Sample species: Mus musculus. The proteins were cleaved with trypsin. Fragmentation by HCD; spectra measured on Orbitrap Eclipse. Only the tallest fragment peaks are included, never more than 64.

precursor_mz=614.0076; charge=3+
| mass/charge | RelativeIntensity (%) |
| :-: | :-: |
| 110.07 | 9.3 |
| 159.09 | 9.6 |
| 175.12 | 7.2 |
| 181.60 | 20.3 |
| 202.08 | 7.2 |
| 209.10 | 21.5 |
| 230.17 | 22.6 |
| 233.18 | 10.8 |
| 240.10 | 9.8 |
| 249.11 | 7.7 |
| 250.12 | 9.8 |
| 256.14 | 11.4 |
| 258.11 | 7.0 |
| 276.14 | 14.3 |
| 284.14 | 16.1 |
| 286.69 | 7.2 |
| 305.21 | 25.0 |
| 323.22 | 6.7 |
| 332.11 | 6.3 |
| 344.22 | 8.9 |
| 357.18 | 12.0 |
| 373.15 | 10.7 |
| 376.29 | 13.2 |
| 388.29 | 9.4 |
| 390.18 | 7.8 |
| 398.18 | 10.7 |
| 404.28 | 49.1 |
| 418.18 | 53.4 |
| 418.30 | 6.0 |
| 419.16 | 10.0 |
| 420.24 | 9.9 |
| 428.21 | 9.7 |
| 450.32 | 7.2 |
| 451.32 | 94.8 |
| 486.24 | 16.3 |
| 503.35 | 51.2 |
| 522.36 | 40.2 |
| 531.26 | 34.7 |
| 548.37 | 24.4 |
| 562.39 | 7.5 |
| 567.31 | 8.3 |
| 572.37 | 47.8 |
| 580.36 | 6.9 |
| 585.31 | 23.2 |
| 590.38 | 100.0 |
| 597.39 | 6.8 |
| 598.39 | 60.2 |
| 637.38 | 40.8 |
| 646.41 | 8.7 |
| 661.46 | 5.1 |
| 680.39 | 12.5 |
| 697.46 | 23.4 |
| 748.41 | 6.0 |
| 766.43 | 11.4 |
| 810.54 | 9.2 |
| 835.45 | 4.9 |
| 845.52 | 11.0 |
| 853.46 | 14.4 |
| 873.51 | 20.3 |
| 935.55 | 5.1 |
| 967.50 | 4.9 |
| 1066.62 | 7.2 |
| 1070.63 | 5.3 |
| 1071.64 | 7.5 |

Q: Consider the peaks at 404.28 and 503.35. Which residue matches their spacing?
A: The distance between the peaks is 99.07, which fits the residue mass of valine (V), 99.07.

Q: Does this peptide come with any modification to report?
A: Yes, the peptide is modified: a TMTpro tag on the N-terminus and a TMTpro tag on K11.

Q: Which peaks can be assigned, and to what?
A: 159.09 -> Imm-W, 202.08 -> int NS, 256.14 -> int PW-CO, 284.14 -> int PW, 305.21 -> cleaved tag, 332.11 -> int SED, 376.29 -> a1, 398.18 -> int PWN, 404.28 -> b1, 451.32 -> y1, 503.35 -> b2, 522.36 -> y2, 562.39 -> a3, 572.37 -> b3-H2O, 590.38 -> b3, 637.38 -> y3, 748.41 -> y4-H2O, 766.43 -> y4, 835.45 -> y5-H2O, 845.52 -> a5, 853.46 -> y5, 873.51 -> b5, 967.50 -> y6

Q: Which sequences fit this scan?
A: [TMTpro]-VVSPWNSEDAK[TMTpro]
Probability: 0.99

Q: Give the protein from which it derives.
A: Pyruvate dehydrogenase E1 component subunit beta, mitochondrial (Pdhb, Q9D051), residues 174 to 184.